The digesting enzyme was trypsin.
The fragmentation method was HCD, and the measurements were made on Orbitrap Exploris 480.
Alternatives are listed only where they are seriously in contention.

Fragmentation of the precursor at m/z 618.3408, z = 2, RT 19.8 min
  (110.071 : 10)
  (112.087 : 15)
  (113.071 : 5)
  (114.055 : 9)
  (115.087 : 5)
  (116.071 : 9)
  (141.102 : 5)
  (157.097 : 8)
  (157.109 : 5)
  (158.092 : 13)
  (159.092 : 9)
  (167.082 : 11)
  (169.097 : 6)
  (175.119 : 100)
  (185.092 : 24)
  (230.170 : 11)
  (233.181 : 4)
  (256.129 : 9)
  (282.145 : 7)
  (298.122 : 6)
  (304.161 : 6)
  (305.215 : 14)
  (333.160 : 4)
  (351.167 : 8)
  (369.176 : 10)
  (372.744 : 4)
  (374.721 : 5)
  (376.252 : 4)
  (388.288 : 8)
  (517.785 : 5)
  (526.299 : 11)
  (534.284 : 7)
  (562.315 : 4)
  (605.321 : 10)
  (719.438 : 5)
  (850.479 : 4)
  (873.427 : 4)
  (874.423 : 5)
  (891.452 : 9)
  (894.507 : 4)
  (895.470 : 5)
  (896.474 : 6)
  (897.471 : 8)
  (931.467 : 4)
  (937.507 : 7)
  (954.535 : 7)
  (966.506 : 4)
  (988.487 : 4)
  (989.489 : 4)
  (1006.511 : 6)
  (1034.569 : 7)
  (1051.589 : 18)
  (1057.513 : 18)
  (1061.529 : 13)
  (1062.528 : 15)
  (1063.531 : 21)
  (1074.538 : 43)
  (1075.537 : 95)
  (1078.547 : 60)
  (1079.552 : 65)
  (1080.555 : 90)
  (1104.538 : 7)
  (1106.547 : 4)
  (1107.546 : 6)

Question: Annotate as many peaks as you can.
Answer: {"immonium R-17": 112.087, "b(1)": 114.055, "a(2)": 157.097, "y(1)-18": 157.109, "y(1)-17": 158.092, "b(2)-18": 167.082, "y(1)": 175.119, "b(2)": 185.092, "internal APS": 256.129, "b(3)": 282.145, "y(2)": 304.161, "intact tag": 305.215, "b(4)-18": 351.167, "b(4)": 369.176, "y(6)-17(2+)": 517.785, "y(6)(2+)": 526.299, "y(3)-17": 719.438, "y(4)-17": 850.479, "y(5)-17": 937.507, "y(5)": 954.535, "y(6)-17": 1034.569, "y(6)": 1051.589}

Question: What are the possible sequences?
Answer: [+42.0106]-AAPSMK[+304.2071]ER
Match probability: 0.99